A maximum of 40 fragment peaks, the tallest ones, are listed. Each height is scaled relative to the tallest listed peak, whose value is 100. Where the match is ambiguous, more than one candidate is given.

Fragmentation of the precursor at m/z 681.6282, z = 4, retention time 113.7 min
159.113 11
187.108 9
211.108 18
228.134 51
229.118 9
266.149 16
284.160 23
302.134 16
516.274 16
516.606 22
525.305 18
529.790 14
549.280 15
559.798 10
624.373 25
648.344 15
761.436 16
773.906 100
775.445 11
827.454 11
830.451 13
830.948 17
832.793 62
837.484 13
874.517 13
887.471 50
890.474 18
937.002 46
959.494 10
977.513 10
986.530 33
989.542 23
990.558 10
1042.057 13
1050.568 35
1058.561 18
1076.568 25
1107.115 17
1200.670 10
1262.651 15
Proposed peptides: {"VQPSVLQVVNLPIVERSVC(cam)KDSTR": "90%"}
PTMs: carbamidomethylation on C19 | Precursor mass error: +1.4 ppm | Backbone bonds with an ion: 8 of 23 | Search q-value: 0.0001 | Residues the ladder does not order: V1-Q2, P3-V5, P12-R24
Identified fragments:
773.906,y13++
516.274,y13+++
830.451,y14++
887.471,y15++
937.002,y16++
986.530,y17++
1050.568,y18++
1107.115,y19++
832.793,y22+++
228.134,b2
624.373,b6
1042.057,y18-NH3++
211.108,b2-NH3
159.113,internal-SV-CO
187.108,internal-SV
229.118,internal-VE
266.149,internal-PSV-H2O
284.160,internal-PSV
525.305,internal-PSVLQ
516.606,y13+++ iso1
830.948,y14++ iso1

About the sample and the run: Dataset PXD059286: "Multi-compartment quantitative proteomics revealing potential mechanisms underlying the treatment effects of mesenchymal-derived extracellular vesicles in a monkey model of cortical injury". This one is from Macaca mulatta. Recorded for this sample: material: depleted plasma; health: cortical injury of primary motor cortex; time: 14 days after injury (before second infusion). The protease used was trypsin. Instrument and fragmentation method: Orbitrap Fusion Lumos, HCD.